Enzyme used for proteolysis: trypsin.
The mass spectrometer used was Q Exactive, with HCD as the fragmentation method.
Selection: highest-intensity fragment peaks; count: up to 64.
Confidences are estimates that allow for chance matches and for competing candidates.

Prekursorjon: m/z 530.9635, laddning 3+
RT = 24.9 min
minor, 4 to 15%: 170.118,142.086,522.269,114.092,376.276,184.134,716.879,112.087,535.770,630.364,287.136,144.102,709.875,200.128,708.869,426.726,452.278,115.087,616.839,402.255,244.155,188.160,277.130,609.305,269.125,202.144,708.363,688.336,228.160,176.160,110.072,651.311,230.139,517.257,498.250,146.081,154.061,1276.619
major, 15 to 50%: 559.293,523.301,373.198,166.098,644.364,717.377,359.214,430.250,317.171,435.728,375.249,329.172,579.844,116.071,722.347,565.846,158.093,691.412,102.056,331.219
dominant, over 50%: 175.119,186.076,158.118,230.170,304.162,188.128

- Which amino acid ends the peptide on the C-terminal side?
  The residue is arginine (R).

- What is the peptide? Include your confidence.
  [+229.1629]-EAEEK[+229.1629]LEER (confidence 99%)

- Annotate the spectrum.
  102.056  imm. E
112.087  imm. R-NH3
158.093  y1-NH3
175.119  y1
230.170  whole tag
287.136  y2-NH3
304.162  y2
331.219  a1
359.214  b1
402.255  a2
430.250  b2
452.278  y5 2+
523.301  b5 2+
559.293  b3
579.844  b6 2+
616.839  y8 2+
644.364  b7 2+
688.336  b4

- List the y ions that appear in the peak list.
  y1, y2, y5 and y8.

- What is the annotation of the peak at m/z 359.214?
  m/z 359.214 is assigned as b1, that is, the first residue (E), charge 1+.

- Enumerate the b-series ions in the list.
  b1, b2, b3, b4, b5, b6 and b7.

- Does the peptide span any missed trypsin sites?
  Yes, 1; the enzyme did not cut after K5.